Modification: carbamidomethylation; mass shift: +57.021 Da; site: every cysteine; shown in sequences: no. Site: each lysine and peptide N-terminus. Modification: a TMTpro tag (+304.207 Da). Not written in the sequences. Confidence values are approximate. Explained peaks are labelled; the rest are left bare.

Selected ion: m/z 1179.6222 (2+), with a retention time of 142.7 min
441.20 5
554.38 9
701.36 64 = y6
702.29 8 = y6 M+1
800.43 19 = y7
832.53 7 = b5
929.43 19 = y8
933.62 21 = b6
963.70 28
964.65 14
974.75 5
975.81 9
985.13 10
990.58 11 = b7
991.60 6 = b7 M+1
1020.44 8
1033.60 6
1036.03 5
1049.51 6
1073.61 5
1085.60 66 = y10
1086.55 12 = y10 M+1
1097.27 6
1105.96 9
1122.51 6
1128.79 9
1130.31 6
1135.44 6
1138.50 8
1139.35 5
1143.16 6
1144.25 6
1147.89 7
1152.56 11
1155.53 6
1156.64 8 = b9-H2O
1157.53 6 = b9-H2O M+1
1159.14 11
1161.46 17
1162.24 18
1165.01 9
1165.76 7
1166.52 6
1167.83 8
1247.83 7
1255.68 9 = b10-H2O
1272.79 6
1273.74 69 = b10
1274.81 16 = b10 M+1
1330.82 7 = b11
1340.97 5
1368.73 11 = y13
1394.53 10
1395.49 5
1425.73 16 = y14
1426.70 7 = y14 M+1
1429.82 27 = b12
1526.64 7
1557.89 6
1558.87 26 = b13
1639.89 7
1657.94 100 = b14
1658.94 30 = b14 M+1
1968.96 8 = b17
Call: LEGDLTGPSVGVEVPDVELE
Posterior probability: 99%
PTMs: only the fixed ones
Molecular formula: C97[13C]7H169N21[15N]2O38
Theoretical neutral mass: 2357.2174 Da
Share of listed intensity explained: 63%
Neutral mass: 2357.230 Da

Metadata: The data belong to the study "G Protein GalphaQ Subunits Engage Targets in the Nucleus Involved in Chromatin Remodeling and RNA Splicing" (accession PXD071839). Derived from Homo sapiens. Recorded for this sample: strain: HEK293A; material: cells; extract: streptavidin pulldown of biotinylated proteins; multiplexed conditions: Galphaq(Q209L)-TurboID, Galphaq(wild type)-TurboID, TurboID-CaaX control. The protease used was trypsin. Instrument used: Orbitrap Fusion. Fragmentation used: CID. Fragments were measured at unit resolution, so match them within 0.5 m/z.